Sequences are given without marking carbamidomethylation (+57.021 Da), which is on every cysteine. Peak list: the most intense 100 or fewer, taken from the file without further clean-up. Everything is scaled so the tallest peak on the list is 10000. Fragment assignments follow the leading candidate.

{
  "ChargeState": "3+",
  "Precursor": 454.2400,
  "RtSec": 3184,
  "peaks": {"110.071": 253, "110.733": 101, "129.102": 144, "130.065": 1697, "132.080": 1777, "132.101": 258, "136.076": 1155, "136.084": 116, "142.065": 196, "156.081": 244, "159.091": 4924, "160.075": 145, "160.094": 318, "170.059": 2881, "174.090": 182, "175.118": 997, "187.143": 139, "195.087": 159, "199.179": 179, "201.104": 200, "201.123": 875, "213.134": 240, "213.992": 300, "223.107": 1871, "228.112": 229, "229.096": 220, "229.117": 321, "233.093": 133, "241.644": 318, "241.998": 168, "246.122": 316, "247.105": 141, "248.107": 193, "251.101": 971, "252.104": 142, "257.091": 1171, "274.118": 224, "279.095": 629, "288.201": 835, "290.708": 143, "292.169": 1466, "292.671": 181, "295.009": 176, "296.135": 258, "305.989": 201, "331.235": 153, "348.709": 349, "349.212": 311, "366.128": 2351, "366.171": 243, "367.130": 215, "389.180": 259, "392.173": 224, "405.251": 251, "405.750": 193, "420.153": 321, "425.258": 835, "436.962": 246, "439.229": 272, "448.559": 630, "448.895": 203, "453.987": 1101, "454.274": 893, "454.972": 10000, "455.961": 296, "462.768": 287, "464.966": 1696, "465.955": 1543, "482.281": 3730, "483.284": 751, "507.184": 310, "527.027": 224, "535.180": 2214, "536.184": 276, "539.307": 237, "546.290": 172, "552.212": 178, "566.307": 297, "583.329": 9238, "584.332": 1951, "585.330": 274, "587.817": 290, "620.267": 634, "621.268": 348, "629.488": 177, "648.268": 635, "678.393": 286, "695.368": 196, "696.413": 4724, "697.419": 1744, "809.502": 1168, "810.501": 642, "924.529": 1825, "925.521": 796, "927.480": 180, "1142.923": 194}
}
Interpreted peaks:
- imm(H), 110.071
- imm(Y), 136.076
- imm(W), 159.091
- imm(W) 13C, 160.094
- y1, 175.118
- int(GH), 195.087
- int(DI-CO), 201.123
- y3++, 213.134
- int(SY-CO), 223.107
- int(DI), 229.117
- int(SY-H2O), 233.093
- y4++, 241.644
- a2, 246.122
- int(SY), 251.101
- int(SY) 13C, 252.104
- b2, 274.118
- int(YD), 279.095
- y2, 288.201
- y5++, 292.169
- y5++ 13C, 292.671
- int(TGH), 296.135
- y6++, 348.709
- y6++ 13C, 349.212
- int(SYD), 366.128
- int(SYD) 13C, 367.130
- y7++, 405.251
- y7++ 13C, 405.750
- y3, 425.258
- parent-NH3+++, 448.559
- parent-NH3+++ 13C, 448.895
- y8++, 462.768
- y4, 482.281
- y4 13C, 483.284
- b4, 552.212
- y5-NH3, 566.307
- y5, 583.329
- y5 13C, 584.332
- y5 13C2, 585.330
- y10++, 587.817
- y6-H2O, 678.393
- y6, 696.413
- y6 13C, 697.419
- y7, 809.502
- y7 13C, 810.501
- y8, 924.529
Top hit: WSYDILTGHIR
Confidence: fairly high
Other possibilities: none close
Modifications: none; Molecular formula: C63H93N17O17; Cleavages seen: 10 of 10; Source protein: FERM domain-containing protein 3 (FRMD3, A2A2Y4); Protein positions: 510-520; Precursor neutral mass: 1359.698 Da; Residues the ladder does not order: none

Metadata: Taxon: Homo sapiens. Peptides were fragmented with HCD.